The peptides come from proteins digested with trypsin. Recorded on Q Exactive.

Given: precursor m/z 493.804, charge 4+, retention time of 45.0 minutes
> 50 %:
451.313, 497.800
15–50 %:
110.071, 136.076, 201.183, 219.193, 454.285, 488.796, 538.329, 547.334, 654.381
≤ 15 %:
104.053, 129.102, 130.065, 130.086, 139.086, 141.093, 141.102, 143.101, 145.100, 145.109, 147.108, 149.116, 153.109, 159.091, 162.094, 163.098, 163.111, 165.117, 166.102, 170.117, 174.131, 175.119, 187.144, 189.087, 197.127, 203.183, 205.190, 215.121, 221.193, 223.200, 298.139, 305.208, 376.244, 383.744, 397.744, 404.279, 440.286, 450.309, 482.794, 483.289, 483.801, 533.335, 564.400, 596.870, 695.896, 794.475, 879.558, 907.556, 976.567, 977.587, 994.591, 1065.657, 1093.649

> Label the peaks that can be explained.
| m/z | ion |
|---|---|
| 451.313 | y1 |
| 564.400 | y2 |
| 1065.657 | y7 |
| 794.475 | b4 |
| 397.744 | b4^2 |
| 907.556 | b5 |
| 454.285 | b5^2 |
| 994.591 | b6 |
| 497.800 | b6^2 |
| 1093.649 | b7 |
| 547.334 | b7^2 |
| 596.870 | b8^2 |
| 654.381 | b9^2 |
| 976.567 | b6-H2O |
| 488.796 | b6-H2O^2 |
| 538.329 | b7-H2O^2 |
| 695.896 | b10-H2O^2 |
| 136.076 | imm. Y |

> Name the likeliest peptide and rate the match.
(+304.21)-RLGYISVVDTLK(+304.21) - 99%

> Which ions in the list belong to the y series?
y1, y2 and y7.

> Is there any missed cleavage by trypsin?
1 left uncut: after R1.